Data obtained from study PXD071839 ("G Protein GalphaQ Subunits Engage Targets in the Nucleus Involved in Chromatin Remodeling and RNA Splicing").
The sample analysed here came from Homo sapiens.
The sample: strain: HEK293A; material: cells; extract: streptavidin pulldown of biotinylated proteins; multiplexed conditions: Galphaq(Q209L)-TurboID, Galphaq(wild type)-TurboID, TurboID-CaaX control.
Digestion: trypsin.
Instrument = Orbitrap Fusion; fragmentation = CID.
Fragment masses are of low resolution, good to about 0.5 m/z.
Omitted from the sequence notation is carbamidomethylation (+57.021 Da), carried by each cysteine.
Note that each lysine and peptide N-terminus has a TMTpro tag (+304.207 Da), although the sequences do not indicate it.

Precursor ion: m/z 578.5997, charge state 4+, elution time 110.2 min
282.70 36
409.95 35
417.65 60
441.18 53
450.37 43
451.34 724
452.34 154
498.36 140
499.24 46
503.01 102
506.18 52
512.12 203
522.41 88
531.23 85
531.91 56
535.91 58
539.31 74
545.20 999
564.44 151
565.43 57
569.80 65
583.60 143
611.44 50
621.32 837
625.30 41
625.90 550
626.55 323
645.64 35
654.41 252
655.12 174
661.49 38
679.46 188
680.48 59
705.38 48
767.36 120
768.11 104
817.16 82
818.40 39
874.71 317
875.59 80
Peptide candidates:
1) VEGDLKGPEVDIK (tentative)
2) VEGDLKGPEVDLK (tentative)
These differ only by I and L, which have the same mass.
Measured neutral mass: 2310.370 Da
Annotation (top candidate): y1 = 451.34 | y2 = 564.44 | y2++ = 282.70 | y3 = 679.46 | y6++ = 503.01 | y7++ = 531.23 | b4 = 705.38 | b6++ = 625.90 | b7++ = 654.41 | b9++ = 767.36 | b10++ = 817.16 | b11++ = 874.71 | y3-H2O = 661.49 | y7-H2O++ = 522.41 | y1 M+1 = 452.34 | y2 M+1 = 565.43 | y3 M+1 = 680.48